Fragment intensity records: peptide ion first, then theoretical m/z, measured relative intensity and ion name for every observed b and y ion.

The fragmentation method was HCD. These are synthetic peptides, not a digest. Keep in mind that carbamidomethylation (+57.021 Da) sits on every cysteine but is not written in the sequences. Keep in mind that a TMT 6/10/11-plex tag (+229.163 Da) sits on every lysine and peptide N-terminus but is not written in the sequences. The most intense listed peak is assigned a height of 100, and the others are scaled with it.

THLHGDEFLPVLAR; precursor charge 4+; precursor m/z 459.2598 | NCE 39
[175.119,28] y1
[246.156,8] y2
[278.184,21] y5++
[297.494,2] b6+++
[331.218,8] b1
[340.508,1] b7+++
[359.240,42] y3
[359.714,26] b4++
[388.224,15] b5++
[445.738,100] b6++
[458.309,31] y4
[468.277,35] b2
[510.259,90] b7++
[555.361,77] y5
[581.361,37] b3
[583.793,15] b8++
[718.420,4] b4
[890.468,1] b6

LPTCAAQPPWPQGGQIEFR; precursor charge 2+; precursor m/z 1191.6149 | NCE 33
[175.119,11] y1
[322.187,15] y2
[343.254,66] b1
[440.307,3] b2
[451.230,3] y3
[516.267,2] y9++
[541.355,5] b3
[692.373,2] y5
[701.385,11] b4
[706.359,16] y12++
[749.394,5] y6
[772.422,17] b5
[806.416,9] y7
[843.460,28] b6
[934.474,3] y8
[971.518,56] b7
[1031.527,38] y9
[1068.571,3] b8
[1217.606,7] y10
[1314.659,20] y11
[1351.703,9] b10
[1411.712,100] y12
[1539.770,6] y13
[1610.807,9] y14
[1681.844,4] y15
[1841.875,2] y16
[1942.923,1] y17

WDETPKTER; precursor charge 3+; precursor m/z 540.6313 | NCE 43
[175.119,100] y1
[304.162,7] y2
[381.737,1] y4++
[405.209,9] y3
[416.250,18] b1
[430.264,23] y5++
[480.787,21] y6++
[531.276,82] b2
[545.309,38] y7++
[602.822,12] y8++
[608.342,16] b6++
[658.866,3] b7++
[660.319,42] b3
[723.387,15] b8++
[761.367,22] b4
[859.520,11] y5
[960.568,2] y6
[1089.610,3] y7
[1204.637,5] y8

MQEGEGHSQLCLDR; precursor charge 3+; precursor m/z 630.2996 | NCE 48
[175.119,100] y1
[290.146,9] y2
[361.211,71] b1
[403.230,10] y3
[489.269,57] b2
[499.732,5] b7++
[543.248,5] b8++
[563.261,16] y4
[607.277,1] b9++
[607.783,1] y10++
[618.312,36] b3
[675.333,39] b4
[676.345,23] y5
[804.376,43] b5
[861.397,33] b6
[891.435,18] y7
[1085.516,1] y9

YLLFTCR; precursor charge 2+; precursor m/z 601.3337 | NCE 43
[175.119,59] y1
[335.150,15] y2
[393.234,83] b1
[436.197,10] y3
[506.318,100] b2
[583.266,12] y4
[619.402,70] b3
[696.350,12] y5
[766.470,16] b4
[809.434,13] y6
[867.518,2] b5

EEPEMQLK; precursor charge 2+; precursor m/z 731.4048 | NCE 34
[359.213,44] b1
[376.276,48] y1
[487.781,4] y6++
[488.255,100] b2
[489.360,25] y2
[585.308,4] b3
[617.418,20] y3
[714.351,26] b4
[748.459,24] y4
[845.391,16] b5
[877.501,5] y5
[973.450,31] b6
[974.554,97] y6
[1086.534,20] b7
[1103.597,24] y7

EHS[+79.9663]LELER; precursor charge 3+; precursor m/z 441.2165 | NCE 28
[175.119,35] y1
[248.639,51] b2++
[304.162,18] y2
[332.139,33] b3++
[359.213,32] b1
[388.681,4] b4++
[417.246,78] y3
[453.202,20] b5++
[496.272,35] b2
[509.744,3] b6++
[546.288,100] y4
[659.372,26] y5
[826.371,3] y6

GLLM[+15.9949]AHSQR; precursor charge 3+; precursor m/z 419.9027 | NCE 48
[175.119,48] y1
[264.138,11] y4++
[287.192,73] b1
[299.656,1] y5++
[303.178,9] y2
[390.210,47] y3
[400.276,100] b2
[513.360,43] b3
[527.268,12] y4
[598.306,7] y5
[660.395,1] b4